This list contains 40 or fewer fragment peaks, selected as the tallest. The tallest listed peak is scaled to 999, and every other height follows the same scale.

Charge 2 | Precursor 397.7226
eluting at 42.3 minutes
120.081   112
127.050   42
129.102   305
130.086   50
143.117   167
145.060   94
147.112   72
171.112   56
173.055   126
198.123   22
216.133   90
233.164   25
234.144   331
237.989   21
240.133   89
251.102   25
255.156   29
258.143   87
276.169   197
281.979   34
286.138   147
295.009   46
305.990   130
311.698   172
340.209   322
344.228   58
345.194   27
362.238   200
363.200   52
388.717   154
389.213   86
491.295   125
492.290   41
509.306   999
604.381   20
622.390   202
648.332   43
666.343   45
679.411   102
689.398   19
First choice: DGLFKSK, 0.99
Theoretical neutral mass: 793.4334 Da; Matched intensity: 89%; Bonds covered: 6 of 6; Source protein: Multivesicular body subunit 12B (MVB12B, Q9H7P6); Location: 83-89; Measured neutral mass: 793.431 Da; Residues whose order the peaks leave open: none
What each peak is: 120.081 [imm F], 129.102 [y1-H2O+], 130.086 [y1-NH3+], 143.117 [int(GL-CO)], 145.060 [a2+], 147.112 [y1+], 171.112 [int(GL)], 173.055 [b2+], 216.133 [y2-H2O+], 234.144 [y2+], 255.156 [y4++], 258.143 [a3+], 276.169 [int(FK)], 286.138 [b3+], 311.698 [y5++], 340.209 [y6++], 344.228 [y3-H2O+], 362.238 [y3+], 363.200 [int(FKS)], 388.717 [precursor-H2O++], 389.213 [precursor-NH3++], 491.295 [y4-H2O+], 509.306 [y4+], 604.381 [y5-H2O+], 622.390 [y5+], 648.332 [b6+], 679.411 [y6+]

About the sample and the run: Origin (species): Homo sapiens. Protease for the digest: trypsin. The fragments were produced by HCD.